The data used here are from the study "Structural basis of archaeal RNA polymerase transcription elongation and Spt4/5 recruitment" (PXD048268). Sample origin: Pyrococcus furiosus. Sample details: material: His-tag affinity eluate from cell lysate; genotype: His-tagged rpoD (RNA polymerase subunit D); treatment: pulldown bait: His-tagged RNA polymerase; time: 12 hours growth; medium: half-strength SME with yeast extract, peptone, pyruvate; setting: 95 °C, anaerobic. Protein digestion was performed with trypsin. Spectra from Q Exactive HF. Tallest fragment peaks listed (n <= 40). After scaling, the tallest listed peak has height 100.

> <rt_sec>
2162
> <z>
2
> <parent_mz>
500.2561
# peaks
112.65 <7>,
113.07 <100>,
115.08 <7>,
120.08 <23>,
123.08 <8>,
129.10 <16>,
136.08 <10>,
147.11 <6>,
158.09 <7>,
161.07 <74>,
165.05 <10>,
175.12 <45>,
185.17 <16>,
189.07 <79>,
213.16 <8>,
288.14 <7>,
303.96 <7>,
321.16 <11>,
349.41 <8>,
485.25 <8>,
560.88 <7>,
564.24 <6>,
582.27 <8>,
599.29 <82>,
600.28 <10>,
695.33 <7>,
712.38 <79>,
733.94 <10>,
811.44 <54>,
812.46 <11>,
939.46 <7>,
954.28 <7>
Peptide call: GMVINFYR, probability 0.99
Elemental formula: C46H70N12O11S | Precursor mass error: -3.1 ppm | Protein: Probable Brix domain-containing ribosomal biogenesis protein (PF2010, Q8TZI2) | Protein positions: 163-170 | Order not shown by the fragments: G1-M2, F6-Y7
Peak annotations: 120.08 (Imm-F), 136.08 (Imm-Y), 158.09 (y1-NH3), 161.07 (a2), 175.12 (y1), 185.17 (internal-VI-CO), 189.07 (b2), 213.16 (internal-VI), 288.14 (b3), 321.16 (y2-NH3), 485.25 (y3), 582.27 (y4-NH3), 599.29 (y4), 712.38 (y5), 811.44 (y6)